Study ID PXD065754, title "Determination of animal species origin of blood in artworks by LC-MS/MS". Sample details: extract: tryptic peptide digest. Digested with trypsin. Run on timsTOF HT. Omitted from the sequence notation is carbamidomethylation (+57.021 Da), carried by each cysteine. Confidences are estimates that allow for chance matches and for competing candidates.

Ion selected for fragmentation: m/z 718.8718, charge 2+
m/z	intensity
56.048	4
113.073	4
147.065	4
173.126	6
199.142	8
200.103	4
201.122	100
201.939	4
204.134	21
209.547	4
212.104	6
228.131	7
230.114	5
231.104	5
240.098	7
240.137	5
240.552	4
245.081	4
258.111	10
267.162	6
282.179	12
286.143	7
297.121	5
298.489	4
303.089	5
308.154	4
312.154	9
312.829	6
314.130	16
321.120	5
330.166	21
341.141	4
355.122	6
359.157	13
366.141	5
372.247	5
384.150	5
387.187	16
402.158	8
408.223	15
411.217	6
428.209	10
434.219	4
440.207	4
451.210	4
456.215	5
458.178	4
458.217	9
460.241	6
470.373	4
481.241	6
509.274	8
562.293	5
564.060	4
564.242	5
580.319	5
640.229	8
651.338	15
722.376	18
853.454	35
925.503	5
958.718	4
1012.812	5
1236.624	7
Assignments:
m/z 204.134: y2
m/z 408.223: y4
m/z 509.274: y5
m/z 580.319: y6
m/z 651.338: y7
m/z 722.376: y8
m/z 1236.624: y14
m/z 201.122: b2
m/z 330.166: b3
m/z 387.187: b4
m/z 458.217: b5
m/z 562.293: y6-H2O
m/z 312.154: b3-H2O
m/z 440.207: b5-H2O
m/z 173.126: a2
m/z 212.104: internal-ATG-H2O
m/z 230.114: internal-ATG
Likeliest peptide: TVEGAGSIAAATGFGK [99%]
PTMs: none
Molecular formula: C62H101N17O22
Calculated monoisotopic mass: 1435.7307 Da
Error: -1.2 ppm
Intensity explained: 47%
Backbone bonds with an ion: 10 of 15
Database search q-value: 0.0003
Order not fixed by the main ion series: T1-V2, G6-I8, G13-F14, G15-K16